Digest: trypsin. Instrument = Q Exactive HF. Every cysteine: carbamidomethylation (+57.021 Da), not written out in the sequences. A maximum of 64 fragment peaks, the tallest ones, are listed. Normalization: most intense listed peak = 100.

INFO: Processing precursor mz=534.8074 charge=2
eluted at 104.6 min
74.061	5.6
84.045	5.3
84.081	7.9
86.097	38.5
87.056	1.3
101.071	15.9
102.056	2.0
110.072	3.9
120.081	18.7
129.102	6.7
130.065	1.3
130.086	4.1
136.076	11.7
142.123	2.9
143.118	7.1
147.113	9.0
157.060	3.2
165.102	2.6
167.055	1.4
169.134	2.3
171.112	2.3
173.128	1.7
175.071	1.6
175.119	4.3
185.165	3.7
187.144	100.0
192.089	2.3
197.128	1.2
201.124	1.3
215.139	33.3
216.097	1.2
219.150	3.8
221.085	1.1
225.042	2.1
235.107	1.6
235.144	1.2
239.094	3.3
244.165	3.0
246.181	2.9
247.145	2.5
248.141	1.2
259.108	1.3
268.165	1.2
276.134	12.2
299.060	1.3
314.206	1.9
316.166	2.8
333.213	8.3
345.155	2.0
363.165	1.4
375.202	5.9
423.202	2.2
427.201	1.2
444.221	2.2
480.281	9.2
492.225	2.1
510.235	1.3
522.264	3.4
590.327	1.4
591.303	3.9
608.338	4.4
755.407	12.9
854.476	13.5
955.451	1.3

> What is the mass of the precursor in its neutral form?
M = (m/z − 1.00728) × 2 = 1067.600 Da.

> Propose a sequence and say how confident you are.
#1 TLVFQFSVK: almost certain, 99%

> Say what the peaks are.
74.061 -> a1; 84.045 -> imm. Q-NH3; 84.081 -> imm. K-NH3; 86.097 -> imm. L/I; 101.071 -> imm. Q; 120.081 -> imm. F; 129.102 -> y1-H2O; 130.086 -> y1-NH3; 147.113 -> y1; 187.144 -> a2; 197.128 -> b2-H2O; 215.139 -> b2; 219.150 -> internal VF-CO; 235.107 -> internal FS; 246.181 -> y2; 247.145 -> internal VF; 248.141 -> internal FQ-CO; 276.134 -> internal FQ; 314.206 -> b3; 333.213 -> y3; 345.155 -> internal QFS-H2O; 363.165 -> internal QFS; 375.202 -> internal VFQ; 423.202 -> internal FQF; 480.281 -> y4; 510.235 -> internal FQFS; 590.327 -> y5-H2O; 608.338 -> y5; 755.407 -> y6; 854.476 -> y7

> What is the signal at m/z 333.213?
The peak at m/z 333.213 is assigned to y3, which represents the last 3 residues (SVK), charge 1+.

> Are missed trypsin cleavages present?
Missed cleavages: none.

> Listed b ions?
b2 and b3.